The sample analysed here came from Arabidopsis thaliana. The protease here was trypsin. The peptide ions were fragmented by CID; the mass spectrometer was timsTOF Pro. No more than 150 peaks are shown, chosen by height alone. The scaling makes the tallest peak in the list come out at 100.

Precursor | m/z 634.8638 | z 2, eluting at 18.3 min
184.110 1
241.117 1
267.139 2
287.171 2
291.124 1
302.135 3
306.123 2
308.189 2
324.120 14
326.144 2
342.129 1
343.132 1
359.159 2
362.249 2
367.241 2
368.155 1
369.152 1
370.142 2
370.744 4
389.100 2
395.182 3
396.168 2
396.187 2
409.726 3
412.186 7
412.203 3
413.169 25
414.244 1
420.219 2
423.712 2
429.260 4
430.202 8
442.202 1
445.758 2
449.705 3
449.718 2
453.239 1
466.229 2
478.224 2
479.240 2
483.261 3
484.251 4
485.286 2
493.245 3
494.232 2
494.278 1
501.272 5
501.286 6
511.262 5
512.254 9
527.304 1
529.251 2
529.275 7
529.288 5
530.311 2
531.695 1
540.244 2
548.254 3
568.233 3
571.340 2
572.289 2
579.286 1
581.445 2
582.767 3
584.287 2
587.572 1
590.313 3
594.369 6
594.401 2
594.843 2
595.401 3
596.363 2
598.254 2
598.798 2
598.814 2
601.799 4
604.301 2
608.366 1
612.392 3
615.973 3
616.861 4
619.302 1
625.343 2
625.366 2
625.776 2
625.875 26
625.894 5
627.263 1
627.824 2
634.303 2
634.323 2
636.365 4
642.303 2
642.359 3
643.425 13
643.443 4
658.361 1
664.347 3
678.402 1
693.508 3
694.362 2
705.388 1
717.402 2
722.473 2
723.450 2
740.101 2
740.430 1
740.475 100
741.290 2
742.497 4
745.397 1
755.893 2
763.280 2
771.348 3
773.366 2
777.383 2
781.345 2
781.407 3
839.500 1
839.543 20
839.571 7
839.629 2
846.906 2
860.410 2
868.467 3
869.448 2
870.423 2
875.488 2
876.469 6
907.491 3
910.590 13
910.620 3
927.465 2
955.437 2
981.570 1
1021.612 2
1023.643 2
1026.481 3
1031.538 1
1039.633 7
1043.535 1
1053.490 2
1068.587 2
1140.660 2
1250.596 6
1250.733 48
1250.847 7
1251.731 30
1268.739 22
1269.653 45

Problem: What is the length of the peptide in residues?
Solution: A total of 12 residues.

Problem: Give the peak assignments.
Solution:
y3+ +SKK	362.249
y6+ +PIA	643.425
y7+ +P	740.475
y7++	370.744
y8+ +V	839.543
y9+ +A	910.590
y10+ +E	1039.633
y11+ +T	1140.660
b3+ +QTE	359.159
b4+ +A	430.202
b5+ +V	529.275
b9+	907.491
y7-H2O+	722.473
y7-NH3+	723.450
y10-H2O+	1021.612
b3-NH3+	342.129
b4-H2O+	412.186
b4-NH3+	413.169
b5-H2O+	511.262
a5+	501.272
parent-H2O++	625.875
parent+	1268.739
internal-TEA	302.135
internal-PPIASK	594.369

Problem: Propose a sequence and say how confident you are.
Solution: QTEAVPPIASKK
ID confidence: 0.99

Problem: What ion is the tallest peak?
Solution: What appears at m/z 740.475 is y7+, namely the last 7 residues (PPIASKK), charge 1+.

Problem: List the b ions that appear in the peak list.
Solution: b3, b4, b5 and b9.